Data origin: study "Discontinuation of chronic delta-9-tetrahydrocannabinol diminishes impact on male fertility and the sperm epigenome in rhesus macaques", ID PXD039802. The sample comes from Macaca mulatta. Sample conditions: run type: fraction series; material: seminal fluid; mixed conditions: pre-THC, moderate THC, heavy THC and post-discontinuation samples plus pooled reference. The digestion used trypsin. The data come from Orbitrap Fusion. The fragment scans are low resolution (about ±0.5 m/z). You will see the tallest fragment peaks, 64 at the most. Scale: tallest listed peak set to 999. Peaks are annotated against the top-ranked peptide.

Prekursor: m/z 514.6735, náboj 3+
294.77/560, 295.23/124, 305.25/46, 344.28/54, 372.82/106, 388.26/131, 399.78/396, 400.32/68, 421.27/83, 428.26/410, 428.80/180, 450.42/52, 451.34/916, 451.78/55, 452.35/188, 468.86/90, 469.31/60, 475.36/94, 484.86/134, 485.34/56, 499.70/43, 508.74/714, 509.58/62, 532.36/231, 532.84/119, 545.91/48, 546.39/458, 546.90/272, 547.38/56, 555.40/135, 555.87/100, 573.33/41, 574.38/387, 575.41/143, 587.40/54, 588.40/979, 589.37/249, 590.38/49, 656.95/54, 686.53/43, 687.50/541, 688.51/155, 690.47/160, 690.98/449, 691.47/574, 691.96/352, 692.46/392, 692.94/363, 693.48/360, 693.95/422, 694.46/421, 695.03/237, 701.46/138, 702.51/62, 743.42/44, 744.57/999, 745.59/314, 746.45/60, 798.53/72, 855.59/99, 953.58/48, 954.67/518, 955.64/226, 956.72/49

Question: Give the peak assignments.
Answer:
| m/z | ion |
|---|---|
| 451.34 | y(1) |
| 588.40 | y(2) |
| 294.77 | y(2)(2+) |
| 701.46 | y(3) |
| 798.53 | y(4) |
| 399.78 | y(4)(2+) |
| 855.59 | y(5) |
| 428.26 | y(5)(2+) |
| 484.86 | y(6)(2+) |
| 475.36 | b(2) |
| 574.38 | b(3) |
| 687.50 | b(4) |
| 344.28 | b(4)(2+) |
| 744.57 | b(5) |
| 372.82 | b(5)(2+) |
| 421.27 | b(6)(2+) |
| 954.67 | b(7) |
| 468.86 | b(7)-18(2+) |
| 546.39 | a(3) or b(8)(2+) |
| 508.74 | precursor-18(3+) |
| 575.41 | b(3) iso1 |
| 589.37 | y(2) iso1 |
| 688.51 | b(4) iso1 |
| 702.51 | y(3) iso1 |
| 745.59 | b(5) iso1 |
| 955.64 | b(7) iso1 |

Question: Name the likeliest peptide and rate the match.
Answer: [TMTpro]-GLVLGPLHK[TMTpro] (99%)

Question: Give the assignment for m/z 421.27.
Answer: m/z 421.27: b(6)(2+), the first 6 residues (GLVLGP), charge 2+.

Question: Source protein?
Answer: Amino acid transporter heavy chain SLC3A2 (EGK_06090, G7NCR8), residues 289 to 297 (other genes whose proteins hold it: 1).

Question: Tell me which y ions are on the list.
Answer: y1, y2, y3, y4, y5 and y6.

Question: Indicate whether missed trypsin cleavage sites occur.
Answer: None were missed.